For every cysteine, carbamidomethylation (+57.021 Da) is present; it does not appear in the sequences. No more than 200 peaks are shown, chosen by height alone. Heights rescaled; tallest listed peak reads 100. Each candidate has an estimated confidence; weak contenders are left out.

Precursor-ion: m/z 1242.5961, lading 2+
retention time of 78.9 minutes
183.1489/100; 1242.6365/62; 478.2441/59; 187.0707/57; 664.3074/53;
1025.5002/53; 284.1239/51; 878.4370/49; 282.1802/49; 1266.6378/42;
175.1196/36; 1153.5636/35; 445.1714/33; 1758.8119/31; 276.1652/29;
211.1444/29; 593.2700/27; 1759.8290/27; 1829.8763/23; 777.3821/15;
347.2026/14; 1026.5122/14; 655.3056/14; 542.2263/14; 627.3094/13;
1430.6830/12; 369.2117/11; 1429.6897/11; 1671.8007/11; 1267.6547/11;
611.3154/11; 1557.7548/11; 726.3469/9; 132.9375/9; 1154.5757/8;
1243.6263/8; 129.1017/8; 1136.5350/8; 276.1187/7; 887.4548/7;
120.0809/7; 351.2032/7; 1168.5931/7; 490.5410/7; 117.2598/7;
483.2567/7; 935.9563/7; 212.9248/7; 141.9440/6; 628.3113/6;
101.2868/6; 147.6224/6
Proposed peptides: {"[Gln->pyro-Glu]-QFGEPLASNQYLQFTLADMATR": 0.99}
PTMs: cyclisation to pyroglutamate on the N-terminus; Elemental formula: C111H166N28O35S; Monoisotopic mass: 2483.1791 Da; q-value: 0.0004; Protein match: Isobutyryl-CoA dehydrogenase, mitochondrial (ACAD8, Q9UKU7); Organism: Homo sapiens; Order taken from the database: Q1-E4
Assigned peaks: immonium F 120.08, y1 175.12, internal PL-CO 183.15, internal GE 187.07, internal PL 211.14, y2 276.17, internal PLA 282.18, internal GEP 284.12, y3 347.20, internal PLAS 369.21, b4 445.17, y4 478.24, internal PLASN 483.26, b5 542.23, y5 593.27, internal PLASNQ 611.32, a6 627.31, a6 isotope 628.31, b6 655.31, y6 664.31, b7 726.35, y7 777.38, y8 878.44, y9 1025.50, y9 isotope 1026.51, y10-NH3 1136.54, y10 1153.56, y10 isotope 1154.58, y11 1266.64, y12 1429.69, y12 isotope 1430.68, y13 1557.75, y14 1671.80, y15 1758.81, y15 isotope 1759.83, y16 1829.88

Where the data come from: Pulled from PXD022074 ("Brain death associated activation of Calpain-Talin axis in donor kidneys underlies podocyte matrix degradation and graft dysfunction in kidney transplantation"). The analysed material came from Homo sapiens. Sample conditions: run type: fraction series; material: kidney cortex biopsy, pooled; fraction: gel slice 16. Enzyme used for proteolysis: trypsin. The data come from Q Exactive HF.